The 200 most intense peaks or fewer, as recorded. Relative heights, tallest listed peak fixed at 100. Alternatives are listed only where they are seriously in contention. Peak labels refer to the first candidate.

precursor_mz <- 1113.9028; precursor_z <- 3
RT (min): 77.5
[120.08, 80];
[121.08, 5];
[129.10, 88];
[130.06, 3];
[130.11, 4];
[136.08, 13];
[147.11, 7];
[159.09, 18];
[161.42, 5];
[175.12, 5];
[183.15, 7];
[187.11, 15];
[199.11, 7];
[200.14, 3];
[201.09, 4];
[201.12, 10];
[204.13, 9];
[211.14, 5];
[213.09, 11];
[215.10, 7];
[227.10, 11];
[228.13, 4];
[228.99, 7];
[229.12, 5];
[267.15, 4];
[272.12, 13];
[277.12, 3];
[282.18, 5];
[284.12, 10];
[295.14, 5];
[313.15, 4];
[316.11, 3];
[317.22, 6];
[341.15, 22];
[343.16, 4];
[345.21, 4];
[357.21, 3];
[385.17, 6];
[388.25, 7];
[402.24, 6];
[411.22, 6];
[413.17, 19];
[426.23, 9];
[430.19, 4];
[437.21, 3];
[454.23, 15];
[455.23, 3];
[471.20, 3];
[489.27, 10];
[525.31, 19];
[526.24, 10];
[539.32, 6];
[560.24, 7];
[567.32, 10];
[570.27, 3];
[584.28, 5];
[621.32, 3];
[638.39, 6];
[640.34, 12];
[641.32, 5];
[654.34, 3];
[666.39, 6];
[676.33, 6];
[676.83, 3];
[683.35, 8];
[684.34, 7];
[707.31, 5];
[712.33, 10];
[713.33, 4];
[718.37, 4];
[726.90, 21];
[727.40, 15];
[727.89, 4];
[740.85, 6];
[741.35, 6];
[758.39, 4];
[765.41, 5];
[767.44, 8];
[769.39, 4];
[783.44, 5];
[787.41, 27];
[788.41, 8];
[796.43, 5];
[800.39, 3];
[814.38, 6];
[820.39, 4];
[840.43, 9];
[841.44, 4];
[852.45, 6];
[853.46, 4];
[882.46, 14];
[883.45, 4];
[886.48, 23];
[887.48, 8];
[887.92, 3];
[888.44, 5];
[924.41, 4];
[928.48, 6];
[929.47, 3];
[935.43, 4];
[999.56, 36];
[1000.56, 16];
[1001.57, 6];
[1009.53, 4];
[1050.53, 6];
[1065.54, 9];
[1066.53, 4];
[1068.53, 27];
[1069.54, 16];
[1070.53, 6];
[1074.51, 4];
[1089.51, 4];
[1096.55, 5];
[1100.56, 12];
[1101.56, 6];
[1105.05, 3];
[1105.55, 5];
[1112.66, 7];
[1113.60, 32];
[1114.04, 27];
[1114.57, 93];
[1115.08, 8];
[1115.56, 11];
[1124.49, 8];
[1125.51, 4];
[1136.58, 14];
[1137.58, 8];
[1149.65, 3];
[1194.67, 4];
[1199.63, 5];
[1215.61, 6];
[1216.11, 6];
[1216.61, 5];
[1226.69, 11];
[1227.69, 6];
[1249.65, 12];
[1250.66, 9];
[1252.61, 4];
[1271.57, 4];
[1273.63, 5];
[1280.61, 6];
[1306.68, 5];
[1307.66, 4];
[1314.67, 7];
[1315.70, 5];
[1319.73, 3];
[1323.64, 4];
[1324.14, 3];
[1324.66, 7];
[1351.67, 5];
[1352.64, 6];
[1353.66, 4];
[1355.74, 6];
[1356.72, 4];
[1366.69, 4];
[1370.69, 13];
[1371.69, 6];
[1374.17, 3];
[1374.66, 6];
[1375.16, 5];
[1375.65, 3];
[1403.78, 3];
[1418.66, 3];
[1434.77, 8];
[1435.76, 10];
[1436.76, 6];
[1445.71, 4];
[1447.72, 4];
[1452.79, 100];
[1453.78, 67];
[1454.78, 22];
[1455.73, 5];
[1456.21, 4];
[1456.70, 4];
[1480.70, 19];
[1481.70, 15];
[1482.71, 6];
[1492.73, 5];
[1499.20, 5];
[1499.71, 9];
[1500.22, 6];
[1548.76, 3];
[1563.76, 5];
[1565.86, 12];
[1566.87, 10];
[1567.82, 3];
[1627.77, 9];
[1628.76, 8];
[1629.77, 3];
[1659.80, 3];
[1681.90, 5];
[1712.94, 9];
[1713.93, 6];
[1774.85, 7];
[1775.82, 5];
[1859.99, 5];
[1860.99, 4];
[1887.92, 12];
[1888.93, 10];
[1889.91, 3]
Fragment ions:
y1 147.11
y2 204.13
y3 317.22
y4 388.25
y5 525.31
y6 640.34
y7 787.41
y8 886.48
y9 999.56
y12 1355.74
y13 1452.79
y13++ 726.90
y14 1565.86
y14++ 783.44
y15 1712.94
y16 1859.99
y20++ 1136.58
b2 229.12
b3 357.21
b6 638.39
b7 767.44
b8 882.46
b9 1068.53
b11 1280.61
b12 1351.67
b12++ 676.33
b13 1480.70
b13++ 740.85
b14 1627.77
b14++ 814.38
b15 1774.85
b15++ 887.92
b16 1887.92
y1-H2O 129.10
y2-NH3 187.11
y7-H2O 769.39
y11-H2O 1194.67
y13-H2O 1434.77
y13-NH3 1435.76
y13-NH3++ 718.37
b9-H2O 1050.53
a2 201.12
int. LP-CO 183.15
int. AE 201.09
int. LP 211.14
int. PD 213.09
int. FF-CO 267.15
int. EF 277.12
int. PAI 282.18
int. PDA 284.12
int. FF 295.14
int. DAE 316.11
int. PAIE 411.22
int. PDAE 413.17
int. PE[+14.0157]NV 454.23
int. FDHA 471.20
int. PDAEF 560.24
int. PE[+14.0157]NVLV 666.39
int. PDAEFF 707.31
int. PAIEDW 712.33
F immonium 120.08
W immonium 159.09
F immonium isotope 121.08
y1-H2O isotope 130.11
int. PE[+14.0157]NV isotope 455.23
b12++ isotope 676.83
int. PAIEDW isotope 713.33
y13++ isotope 727.40
y13++ 2nd isotope 727.89
b13++ isotope 741.35
y7 isotope 788.41
y8 isotope 887.48
y9 isotope 1000.56
y9 2nd isotope 1001.57
b9 isotope 1069.54
y13-NH3 isotope 1436.76
y13 isotope 1453.78
y13 2nd isotope 1454.78
b13 isotope 1481.70
b13 2nd isotope 1482.71
y14 isotope 1566.87
y15 isotope 1713.93
y16 isotope 1860.99
b16 isotope 1888.93
Likeliest peptide: DLKPAIEDWPDAEFFLPE[+14.0157]NVLVFDHALGK (confidence 55%)
Measured neutral mass: 3338.687 Da

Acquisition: The digest was prepared with trypsin. Instrument: Orbitrap Exploris 480; fragmentation: HCD.